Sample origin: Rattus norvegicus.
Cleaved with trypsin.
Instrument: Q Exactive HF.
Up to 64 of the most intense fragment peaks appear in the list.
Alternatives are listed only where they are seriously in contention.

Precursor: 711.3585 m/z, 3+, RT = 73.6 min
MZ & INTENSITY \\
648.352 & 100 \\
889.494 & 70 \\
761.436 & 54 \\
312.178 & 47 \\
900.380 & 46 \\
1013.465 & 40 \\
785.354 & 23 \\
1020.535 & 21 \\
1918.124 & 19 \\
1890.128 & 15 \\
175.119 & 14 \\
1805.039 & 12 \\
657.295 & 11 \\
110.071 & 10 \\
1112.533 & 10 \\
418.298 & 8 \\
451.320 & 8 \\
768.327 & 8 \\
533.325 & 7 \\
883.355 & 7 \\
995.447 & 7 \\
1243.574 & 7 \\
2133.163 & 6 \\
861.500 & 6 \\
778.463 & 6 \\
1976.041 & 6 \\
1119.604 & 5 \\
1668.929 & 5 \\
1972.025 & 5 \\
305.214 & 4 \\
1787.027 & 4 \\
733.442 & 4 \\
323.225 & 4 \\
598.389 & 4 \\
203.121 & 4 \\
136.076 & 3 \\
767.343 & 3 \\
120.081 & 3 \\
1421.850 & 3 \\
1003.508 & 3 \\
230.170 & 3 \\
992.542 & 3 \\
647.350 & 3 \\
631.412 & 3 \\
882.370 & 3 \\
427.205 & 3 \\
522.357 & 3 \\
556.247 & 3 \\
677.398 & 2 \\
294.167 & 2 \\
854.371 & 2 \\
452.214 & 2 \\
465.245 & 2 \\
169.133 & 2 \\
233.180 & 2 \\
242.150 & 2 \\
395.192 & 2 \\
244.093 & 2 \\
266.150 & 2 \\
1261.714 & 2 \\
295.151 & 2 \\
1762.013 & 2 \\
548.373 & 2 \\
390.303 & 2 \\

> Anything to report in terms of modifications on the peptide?
Yes, the peptide bears a TMTpro tag on the N-terminus and deamidation on N9.

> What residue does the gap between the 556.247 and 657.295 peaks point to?
With a residue mass of 101.048, threonine (T) matches the gap of 101.048.

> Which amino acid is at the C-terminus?
That is arginine (R).

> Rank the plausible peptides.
{"[TMTpro]-IDDLQMVLN[Deamidated]QTEDHR": "very strong"}

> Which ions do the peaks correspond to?
110.071 [H immonium]; 175.119 [y(1)]; 242.150 [LQ internal]; 244.093 [N[Deamidated]Q internal]; 294.167 [y(2)-H2O]; 295.151 [y(2)-NH3]; 305.214 [tag ion]; 312.178 [y(2)]; 390.303 [a(1)]; 418.298 [b(1)]; 427.205 [y(3)]; 533.325 [b(2)]; 556.247 [y(4)]; 648.352 [b(3)]; 657.295 [y(5)]; 733.442 [a(4)]; 761.436 [b(4)]; 767.343 [y(6)-H2O]; 768.327 [y(6)-NH3]; 785.354 [y(6)]; 861.500 [a(5)]; 882.370 [y(7)-H2O]; 883.355 [y(7)-NH3]; 889.494 [b(5)]; 900.380 [y(7)]; 992.542 [a(6)]; 995.447 [y(8)-H2O]; 1003.508 [b(6)-NH3]; 1013.465 [y(8)]; 1020.535 [b(6)]; 1112.533 [y(9)]; 1119.604 [b(7)]; 1243.574 [y(10)]

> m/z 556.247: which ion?
The m/z 556.247 peak is y(4), meaning the last 4 residues (EDHR), charge 1+.

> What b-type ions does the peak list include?
b1, b2, b3, b4, b5, b6 and b7.

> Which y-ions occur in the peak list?
y1, y2, y3, y4, y5, y6, y7, y8, y9 and y10.

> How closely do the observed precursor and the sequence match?
The calculated m/z equals 711.3586; accordingly, the error equals -0.2 ppm.